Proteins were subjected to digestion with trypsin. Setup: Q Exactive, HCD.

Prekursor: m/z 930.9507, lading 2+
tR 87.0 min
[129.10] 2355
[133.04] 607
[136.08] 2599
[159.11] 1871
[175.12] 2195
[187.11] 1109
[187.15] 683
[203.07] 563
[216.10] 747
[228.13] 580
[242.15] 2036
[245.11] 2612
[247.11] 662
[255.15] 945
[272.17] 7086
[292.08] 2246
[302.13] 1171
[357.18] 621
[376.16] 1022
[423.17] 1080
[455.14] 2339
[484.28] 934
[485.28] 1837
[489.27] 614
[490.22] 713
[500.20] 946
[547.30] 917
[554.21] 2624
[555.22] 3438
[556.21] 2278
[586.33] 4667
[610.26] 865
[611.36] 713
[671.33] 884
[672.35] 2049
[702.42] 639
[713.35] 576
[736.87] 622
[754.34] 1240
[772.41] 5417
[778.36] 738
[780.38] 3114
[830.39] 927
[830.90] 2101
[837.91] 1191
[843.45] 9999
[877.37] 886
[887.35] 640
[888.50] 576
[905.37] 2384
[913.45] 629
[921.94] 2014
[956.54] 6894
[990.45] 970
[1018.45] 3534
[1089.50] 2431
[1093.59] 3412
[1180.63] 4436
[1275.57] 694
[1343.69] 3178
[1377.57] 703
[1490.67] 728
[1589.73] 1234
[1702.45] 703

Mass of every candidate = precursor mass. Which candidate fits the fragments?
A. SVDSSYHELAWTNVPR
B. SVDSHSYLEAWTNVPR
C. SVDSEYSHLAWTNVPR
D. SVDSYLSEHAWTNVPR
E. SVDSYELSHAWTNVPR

(C)

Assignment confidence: 0.99
Interpreted peaks: {"136.08": "imm. Y", "159.11": "a2", "175.12": "y1", "187.11": "b2", "203.07": "internal-DS", "216.10": "internal-TN", "255.15": "y2-NH3", "272.17": "y2", "302.13": "b3", "485.28": "y4", "500.20": "b5-H2O", "547.30": "y9^2+", "586.33": "y5", "672.35": "y11^2+", "736.87": "y12^2+", "772.41": "y6", "780.38": "y13^2+", "837.91": "y14^2+", "843.45": "y7", "877.37": "a8", "887.35": "b8-H2O", "905.37": "b8", "921.94": "prec-H2O^2+", "956.54": "y8", "1018.45": "b9", "1089.50": "b10", "1093.59": "y9", "1180.63": "y10", "1275.57": "b11", "1343.69": "y11", "1490.67": "b13", "1589.73": "b14"}